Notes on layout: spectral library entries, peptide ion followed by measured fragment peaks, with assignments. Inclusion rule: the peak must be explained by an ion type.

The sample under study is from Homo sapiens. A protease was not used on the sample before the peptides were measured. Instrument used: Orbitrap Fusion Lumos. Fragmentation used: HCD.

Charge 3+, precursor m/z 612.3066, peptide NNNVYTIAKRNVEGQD
	697.356[999] y12(2+)
	803.912[692] y14(2+)
	746.891[499] y13(2+)
	229.093[468] b2
	212.066[362] b2-NH3
	688.843[313] y12-NH3(2+)
	861.436[273] y15(2+) 13C
	615.825[231] y11(2+)
	795.400[217] y14-NH3(2+)
	860.934[216] y15(2+)
	607.313[215] y11-NH3(2+)
	1016.512[209] y9
	134.045[203] y1
	136.075[194] immonium Y
	326.109[176] b3-NH3
	343.135[173] b3
	852.421[160] y15-NH3(2+)
	738.382[145] y13-NH3(2+)
	186.123[129] NV-CO internal
	1393.700[119] y12
	1230.640[118] y11
	245.076[114] y2-NH3
	817.377[111] y7
	302.097[110] y3-NH3
	945.473[106] y8
	186.087[101] GQ internal
	1129.598[88] y10
	565.301[81] y10(2+)
	688.353[72] y12-H2O(2+)
	442.204[72] b4
	606.633[70] p-NH3(3+)
	201.098[68] a2
	214.118[67] NV internal
	328.162[62] NNV internal
	556.789[61] y10-NH3(2+)
	319.124[56] y3
ID confidence: 99%

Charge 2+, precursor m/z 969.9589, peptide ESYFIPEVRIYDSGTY
	1299.620[999] y11
	136.075[222] immonium Y
	362.134[195] b3-H2O
	380.144[193] b3
	120.081[132] immonium F
	1073.525[105] y9
	527.213[103] b4
	499.218[92] a4
	1412.703[92] y12
	1560.779[50] y13 13C
	311.138[48] YF internal
	1559.777[45] y13
	1281.609[44] y11-H2O
	217.081[40] b2
	509.201[39] b4-H2O
	398.170[39] SYF internal
	199.071[34] b2-H2O
	283.143[33] YF-CO internal
	974.448[27] y8
	182.080[24] y1
	622.288[22] b5-H2O
	251.102[21] SY internal
	1202.565[18] y10
	1512.742[17] b12
	223.107[17] SY-CO internal
ID confidence: 99%